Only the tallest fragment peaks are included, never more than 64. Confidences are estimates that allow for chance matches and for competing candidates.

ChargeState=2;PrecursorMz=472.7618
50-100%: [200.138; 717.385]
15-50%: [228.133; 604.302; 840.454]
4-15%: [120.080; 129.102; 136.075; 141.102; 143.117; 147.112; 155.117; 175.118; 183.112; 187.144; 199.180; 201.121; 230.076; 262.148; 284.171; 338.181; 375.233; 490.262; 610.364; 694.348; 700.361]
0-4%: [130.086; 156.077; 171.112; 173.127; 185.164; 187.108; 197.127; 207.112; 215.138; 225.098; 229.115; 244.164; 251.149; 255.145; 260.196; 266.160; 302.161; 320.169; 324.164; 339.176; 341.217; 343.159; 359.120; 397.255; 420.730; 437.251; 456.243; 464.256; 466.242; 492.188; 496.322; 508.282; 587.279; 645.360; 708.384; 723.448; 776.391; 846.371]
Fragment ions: 175.118 (y1), 262.148 (y2), 375.233 (y3), 490.262 (y4), 604.302 (y5), 717.385 (y6), 228.133 (b2), 341.217 (b3), 587.279 (y5-NH3), 700.361 (y6-NH3), 437.251 (b4-H2O), 200.138 (a2), 173.127 (internal LS-CO), 183.112 (internal LS-H2O), 201.121 (internal LS), 230.076 (internal ND), 343.159 (internal LND), 456.243 (internal ILND)
Top candidate: NILNDLSR 99%
Modified residues: none
Molecular formula: C39H69N13O14
Matched intensity: 63%
Bond coverage: 6 of 7
Source protein: Protein HIRA (hira-1, Q09589)
Position in protein: 880-887
Measured neutral mass: 943.509 Da
Order taken from the database: N1-I2

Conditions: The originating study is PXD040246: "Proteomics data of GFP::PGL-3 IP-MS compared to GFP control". The biological material was derived from Caenorhabditis elegans. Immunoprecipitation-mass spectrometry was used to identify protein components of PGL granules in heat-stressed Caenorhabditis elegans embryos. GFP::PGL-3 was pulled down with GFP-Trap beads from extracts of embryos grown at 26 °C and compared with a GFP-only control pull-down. Sample conditions: material: embryos; treatment: heat stress (26 °C); extract: GFP-Trap immunoprecipitation. Digested with trypsin. These are HCD spectra acquired on Orbitrap Exploris 480.